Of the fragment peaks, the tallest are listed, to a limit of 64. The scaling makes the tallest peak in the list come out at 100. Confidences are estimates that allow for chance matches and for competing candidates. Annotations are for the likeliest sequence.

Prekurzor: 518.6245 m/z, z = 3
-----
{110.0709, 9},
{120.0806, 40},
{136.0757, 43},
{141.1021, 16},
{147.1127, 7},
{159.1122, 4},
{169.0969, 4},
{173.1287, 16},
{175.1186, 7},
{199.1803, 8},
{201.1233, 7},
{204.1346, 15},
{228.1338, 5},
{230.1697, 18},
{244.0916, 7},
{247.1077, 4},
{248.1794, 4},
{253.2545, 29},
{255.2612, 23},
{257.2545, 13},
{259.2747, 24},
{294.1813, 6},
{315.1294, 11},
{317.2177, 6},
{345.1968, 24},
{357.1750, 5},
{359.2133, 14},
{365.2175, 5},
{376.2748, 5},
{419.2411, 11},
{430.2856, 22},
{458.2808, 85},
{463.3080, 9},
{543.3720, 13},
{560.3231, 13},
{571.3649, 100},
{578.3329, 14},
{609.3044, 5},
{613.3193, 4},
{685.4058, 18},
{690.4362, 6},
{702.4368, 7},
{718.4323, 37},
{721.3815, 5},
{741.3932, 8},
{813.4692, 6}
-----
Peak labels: y1 +K[+229.1629] at 376.2748 | y2 +S at 463.3080 | y3 +D at 578.3329 | y4 +Y at 741.3932 | b1 +[+229.1629]-D at 345.1968 | b2 +L at 458.2808 | b3 +I at 571.3649 | b4 +N at 685.4058 | b5 +Q at 813.4692 | y3-18 at 560.3231 | a2 at 430.2856 | a3 at 543.3720 | internal IN at 228.1338 | Y immonium at 136.0757 | tag ion at 230.1697
First choice: [+229.1629]-DLINQYDSK[+229.1629] (secure)
Molecular formula: C63[13C]8H114N14[15N]2O22; Monoisotopic mass: 1552.8503 Da; Error: +0.9 ppm; Bond coverage: 8 of 8; Source protein: Plastin-3 (MGAL_10B016256, A0A8B6C763); Location: 54-62; Precursor neutral mass: 1552.852 Da; Order taken from the database: none

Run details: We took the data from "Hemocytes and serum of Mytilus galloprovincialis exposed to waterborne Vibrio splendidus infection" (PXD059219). Organism: Mytilus galloprovincialis. Mediterranean mussels were challenged with waterborne Vibrio splendidus for 24 hours and hemolymph proteomes were compared with unchallenged controls. Hemocytes and serum were analysed separately, each as a TMT 10-plex of 5 control and 5 infected pools, fractionated into 8 high-pH fractions. Recorded for this sample: run type: fraction series; material: hemocytes; tmt mix: 5 control and 5 Vibrio splendidus infected pools; fraction: high pH fraction 4. The proteins were cleaved with trypsin. Spectrometer: LTQ Orbitrap Elite.